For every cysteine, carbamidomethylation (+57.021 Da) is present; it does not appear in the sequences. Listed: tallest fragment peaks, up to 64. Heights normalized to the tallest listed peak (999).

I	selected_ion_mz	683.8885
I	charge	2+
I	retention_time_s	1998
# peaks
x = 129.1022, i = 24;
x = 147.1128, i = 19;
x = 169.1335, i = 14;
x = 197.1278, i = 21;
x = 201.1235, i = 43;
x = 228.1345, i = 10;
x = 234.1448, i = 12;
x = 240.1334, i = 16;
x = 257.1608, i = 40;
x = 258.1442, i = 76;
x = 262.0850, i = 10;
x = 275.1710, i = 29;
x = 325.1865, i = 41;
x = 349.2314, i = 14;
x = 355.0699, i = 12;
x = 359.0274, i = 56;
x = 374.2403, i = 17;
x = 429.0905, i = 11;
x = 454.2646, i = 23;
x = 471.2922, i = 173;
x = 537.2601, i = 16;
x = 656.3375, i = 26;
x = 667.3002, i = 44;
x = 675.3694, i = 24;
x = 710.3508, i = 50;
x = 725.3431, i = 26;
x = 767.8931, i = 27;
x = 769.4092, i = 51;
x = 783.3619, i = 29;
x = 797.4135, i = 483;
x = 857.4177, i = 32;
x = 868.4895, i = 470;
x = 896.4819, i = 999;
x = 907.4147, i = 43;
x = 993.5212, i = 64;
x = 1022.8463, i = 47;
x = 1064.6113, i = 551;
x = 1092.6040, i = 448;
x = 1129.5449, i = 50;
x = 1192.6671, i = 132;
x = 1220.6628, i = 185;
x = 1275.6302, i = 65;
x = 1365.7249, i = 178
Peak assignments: 129.1022 -> y1-H2O | 147.1128 -> y1 | 169.1335 -> int(VP-CO) | 197.1278 -> int(VP) | 228.1345 -> int(VQ) | 257.1608 -> y2-H2O | 258.1442 -> y2-NH3 | 275.1710 -> y2 | 325.1865 -> int(PVQ) | 374.2403 -> y3 | 454.2646 -> y4-NH3 | 471.2922 -> y4 | 667.3002 -> b5-NH3 | 675.3694 -> p-NH3^2 | 797.4135 -> b6 | 868.4895 -> a7 | 896.4819 -> b7 | 1064.6113 -> a9 | 1092.6040 -> b9 | 1192.6671 -> a10 | 1220.6628 -> b10
Top hit: (+27.99)-RLEQELVPVQK
Confidence in the match: 0.45

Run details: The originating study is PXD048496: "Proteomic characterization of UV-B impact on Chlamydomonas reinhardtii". Organism(s): Chlamydomonas reinhardtii. Conditions of this sample: material: cells, membrane-enriched pellet; treatment: UV-B; time: 16 h; medium: High Salt Medium. Proteins were subjected to digestion with trypsin. Data were collected on Q Exactive HF.